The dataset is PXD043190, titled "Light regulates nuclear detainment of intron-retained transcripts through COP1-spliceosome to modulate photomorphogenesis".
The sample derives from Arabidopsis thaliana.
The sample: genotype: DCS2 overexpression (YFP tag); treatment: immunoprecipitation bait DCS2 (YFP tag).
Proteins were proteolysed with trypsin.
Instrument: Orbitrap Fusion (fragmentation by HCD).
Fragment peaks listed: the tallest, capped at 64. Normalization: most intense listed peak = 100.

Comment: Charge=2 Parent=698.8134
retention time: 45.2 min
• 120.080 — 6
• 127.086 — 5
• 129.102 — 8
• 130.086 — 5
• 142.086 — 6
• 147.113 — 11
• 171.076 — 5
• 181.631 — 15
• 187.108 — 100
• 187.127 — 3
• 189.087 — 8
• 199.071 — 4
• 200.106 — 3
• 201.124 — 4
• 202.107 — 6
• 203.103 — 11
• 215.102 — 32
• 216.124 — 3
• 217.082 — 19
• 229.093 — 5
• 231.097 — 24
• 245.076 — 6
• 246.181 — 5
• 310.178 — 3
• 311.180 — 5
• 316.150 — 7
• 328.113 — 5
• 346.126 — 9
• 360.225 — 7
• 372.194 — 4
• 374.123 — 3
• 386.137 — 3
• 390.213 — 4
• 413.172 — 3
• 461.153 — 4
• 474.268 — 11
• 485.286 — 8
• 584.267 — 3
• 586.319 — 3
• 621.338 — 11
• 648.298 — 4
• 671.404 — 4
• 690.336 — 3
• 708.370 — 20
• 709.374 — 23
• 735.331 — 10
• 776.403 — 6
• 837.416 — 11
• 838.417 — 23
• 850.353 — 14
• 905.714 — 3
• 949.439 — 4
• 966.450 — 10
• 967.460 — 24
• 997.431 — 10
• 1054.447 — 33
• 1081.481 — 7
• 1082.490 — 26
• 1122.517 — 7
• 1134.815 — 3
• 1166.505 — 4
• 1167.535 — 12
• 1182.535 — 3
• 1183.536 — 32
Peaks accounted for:
* 147.11 = y1
* 246.18 = y2
* 360.23 = y3
* 474.27 = y4
* 621.34 = y5
* 708.37 = y6
* 837.42 = y7
* 966.45 = y8
* 1081.48 = y9
* 1182.54 = y10
* 215.10 = b2
* 316.15 = b3
* 129.10 = y1-H2O
* 130.09 = y1-NH3
* 949.44 = y8-NH3
* 413.17 = b4-H2O
* 187.11 = a2
* 328.11 = internal-TDE-H2O
* 346.13 = internal-TDE
* 374.12 = internal-DEE
* 461.15 = internal-DEES
* 120.08 = imm. F
Leading candidate: DVTDEESFNNVK
ID confidence: secure
Other candidates: none in contention
Mods: none | Formula: C58H89N15O25 | Calculated monoisotopic mass: 1395.6154 Da | Precursor error: -2.3 ppm | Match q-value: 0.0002 | Neutral mass: 1395.612 Da